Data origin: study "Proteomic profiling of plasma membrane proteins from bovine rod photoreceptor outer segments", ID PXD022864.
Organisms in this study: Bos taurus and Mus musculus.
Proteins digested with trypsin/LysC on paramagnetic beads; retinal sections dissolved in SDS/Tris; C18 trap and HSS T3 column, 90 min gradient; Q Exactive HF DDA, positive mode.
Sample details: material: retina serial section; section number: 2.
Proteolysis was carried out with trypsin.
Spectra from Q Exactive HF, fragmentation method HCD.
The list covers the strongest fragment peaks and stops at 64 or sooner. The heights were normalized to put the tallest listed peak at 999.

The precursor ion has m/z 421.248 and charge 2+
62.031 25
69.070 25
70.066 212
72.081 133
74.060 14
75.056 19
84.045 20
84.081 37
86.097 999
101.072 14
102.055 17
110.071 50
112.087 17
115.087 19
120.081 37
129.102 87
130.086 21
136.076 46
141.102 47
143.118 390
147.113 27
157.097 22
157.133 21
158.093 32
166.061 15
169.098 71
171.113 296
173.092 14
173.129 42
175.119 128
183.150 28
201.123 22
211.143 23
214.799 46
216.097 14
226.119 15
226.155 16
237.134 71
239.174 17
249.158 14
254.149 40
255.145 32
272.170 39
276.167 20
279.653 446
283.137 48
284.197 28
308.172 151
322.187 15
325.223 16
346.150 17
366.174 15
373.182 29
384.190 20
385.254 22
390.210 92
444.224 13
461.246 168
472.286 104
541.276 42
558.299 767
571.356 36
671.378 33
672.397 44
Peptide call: GIIPANTR [99%]
Protein match: BBSome complex member BBS2 (Bbs2, Q9CWF6)
Organism: Mus musculus
Measured neutral mass: 840.481 Da
Order taken from the database: G1-I2
Fragment annotation: y1 (175.12) | y2 (276.17) | y3 (390.21) | y4 (461.25) | y5 (558.30) | y5^2+ (279.65) | y6 (671.38) | b2 (171.11) | b3 (284.20) | y1-NH3 (158.09) | y3-NH3 (373.18) | y4-NH3 (444.22) | y5-NH3 (541.28) | a2 (143.12) | int(PA-CO) (141.10) | int(PA) (169.10) | int(IP-CO) (183.15) | int(IP) (211.14) | int(NT) (216.10) | int(PANT) (384.19) | P immonium (70.07) | T immonium (74.06) | L/I immonium (86.10) | R-NH3 immonium (112.09)